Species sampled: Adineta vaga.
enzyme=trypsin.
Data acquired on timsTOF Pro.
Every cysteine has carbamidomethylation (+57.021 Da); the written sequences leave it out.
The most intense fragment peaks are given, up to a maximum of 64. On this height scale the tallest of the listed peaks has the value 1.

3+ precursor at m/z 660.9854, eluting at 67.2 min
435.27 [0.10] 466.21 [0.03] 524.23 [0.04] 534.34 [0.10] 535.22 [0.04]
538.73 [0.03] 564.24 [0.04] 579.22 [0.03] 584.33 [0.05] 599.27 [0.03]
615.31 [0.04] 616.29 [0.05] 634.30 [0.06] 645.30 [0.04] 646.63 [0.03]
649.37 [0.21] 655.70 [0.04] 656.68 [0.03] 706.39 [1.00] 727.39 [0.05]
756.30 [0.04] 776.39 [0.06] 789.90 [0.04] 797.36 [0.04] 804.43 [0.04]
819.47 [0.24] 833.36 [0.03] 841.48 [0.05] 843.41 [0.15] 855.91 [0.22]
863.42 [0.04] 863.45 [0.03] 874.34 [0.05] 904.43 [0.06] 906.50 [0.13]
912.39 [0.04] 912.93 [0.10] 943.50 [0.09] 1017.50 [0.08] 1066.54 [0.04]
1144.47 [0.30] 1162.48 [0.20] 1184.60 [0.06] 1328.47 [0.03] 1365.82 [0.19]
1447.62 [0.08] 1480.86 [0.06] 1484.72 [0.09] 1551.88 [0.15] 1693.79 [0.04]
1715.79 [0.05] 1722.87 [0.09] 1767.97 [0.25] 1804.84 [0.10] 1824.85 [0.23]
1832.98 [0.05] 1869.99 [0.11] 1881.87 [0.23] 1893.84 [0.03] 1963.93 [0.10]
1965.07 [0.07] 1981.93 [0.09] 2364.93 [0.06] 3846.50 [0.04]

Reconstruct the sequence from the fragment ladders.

The precursor appears at m/z 660.9854 with charge 3+; its neutral mass is 1979.934 Da.

y ions: C-terminus first, starting mass water plus a proton (19.018):
y? 435.27: +416.25 = an unassigned stretch
y? 534.34: +99.07 = V
y? 649.37: +115.03 = D
y? 706.39: +57.02 = G
y? 819.47: +113.08 = L/I
y? 906.50: +87.03 = S
y? 1184.60: +278.10 = a mass that would fit D + Y, or F + M
y? 1484.72: +300.12 = a mass that would fit H + Y, or N + W
y? 1824.85: +340.13 = an unassigned stretch
y? 1881.87: +57.02 = G
Step from the last y ion to MH+: 99.07 = V

b ions: N-terminus first, starting mass one proton (1.007):
b? 634.30: +633.29 = an unassigned stretch
b? 797.36: +163.06 = Y
b? 912.39: +115.03 = D
b? 1162.48: +250.09 = a mass that would fit S + Y
b? 1447.62: +285.14 = a mass that would fit E + R, or V + W

b 634.30 plus y 1484.72 differs from the neutral mass plus two protons by 137.07 = H
b 912.39 plus y 906.50 differs from the neutral mass plus two protons by 163.06 = Y

From these steps alone: VG{340.13}HYDYSLGDV{416.25}. Any L could be I.

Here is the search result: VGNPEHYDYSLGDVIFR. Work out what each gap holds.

Gap 340.13 -> NPE (340.138)
Gap 416.25 -> IFR (416.254)
Calculated mass 1979.938 Da; observed 1979.934 Da.

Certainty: 0.99
Interpreted peaks:
  435.27 y_3
  534.34 y_4
  579.22 internal HYDY
  616.29 b_6-18
  634.30 b_6
  649.37 y_5
  706.39 y_6
  797.36 b_7
  819.47 y_7
  855.91 y_14(2+)
  906.50 y_8
  912.39 b_8
  912.93 y_15(2+)
  1144.47 b_10-18
  1162.48 b_10
  1184.60 y_10
  1447.62 b_13
  1484.72 y_12
  1693.79 y_14-17
  1824.85 y_15
  1881.87 y_16